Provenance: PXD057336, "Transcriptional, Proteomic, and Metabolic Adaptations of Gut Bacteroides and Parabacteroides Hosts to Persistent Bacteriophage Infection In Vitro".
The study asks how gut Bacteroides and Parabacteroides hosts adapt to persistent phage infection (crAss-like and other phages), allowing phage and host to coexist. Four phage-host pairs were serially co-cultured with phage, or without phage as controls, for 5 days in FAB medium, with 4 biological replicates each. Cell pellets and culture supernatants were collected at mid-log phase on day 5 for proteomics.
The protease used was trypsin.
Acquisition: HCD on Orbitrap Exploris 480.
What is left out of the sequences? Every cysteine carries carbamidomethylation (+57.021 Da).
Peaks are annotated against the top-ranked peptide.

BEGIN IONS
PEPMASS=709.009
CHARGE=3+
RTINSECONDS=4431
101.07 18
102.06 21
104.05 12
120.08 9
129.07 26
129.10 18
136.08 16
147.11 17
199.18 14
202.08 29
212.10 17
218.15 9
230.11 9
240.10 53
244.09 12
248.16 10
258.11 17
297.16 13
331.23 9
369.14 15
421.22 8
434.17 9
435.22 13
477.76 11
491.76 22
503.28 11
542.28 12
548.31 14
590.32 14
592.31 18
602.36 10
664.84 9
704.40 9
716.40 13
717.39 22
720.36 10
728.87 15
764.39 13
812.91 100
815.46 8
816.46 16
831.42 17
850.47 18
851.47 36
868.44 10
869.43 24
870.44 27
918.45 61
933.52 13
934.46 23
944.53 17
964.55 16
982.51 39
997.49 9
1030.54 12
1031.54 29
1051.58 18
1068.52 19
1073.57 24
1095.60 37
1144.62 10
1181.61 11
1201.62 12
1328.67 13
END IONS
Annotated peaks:
147.11: y1
248.16: y2
868.44: y7
997.49: y8
1068.52: y9
1181.61: y10
1328.67: y11
664.84: y11 2+
728.87: y12 2+
764.39: y13 2+
812.91: y14 2+
934.46: y16 2+
258.11: b2
129.10: y1-H2O
720.36: y12-NH3 2+
240.10: b2-H2O
369.14: b3-H2O
102.06: a1
230.11: a2
297.16: int(PAQ)
101.07: imm Q
120.08: imm F
136.08: imm Y
Candidate sequences:
  EQENPAQFLAEKEAEYTK - 99%
Modifications: none
Monoisotopic mass: 2124.0011 Da
Bonds covered: 11 of 17
Neutral mass: 2124.005 Da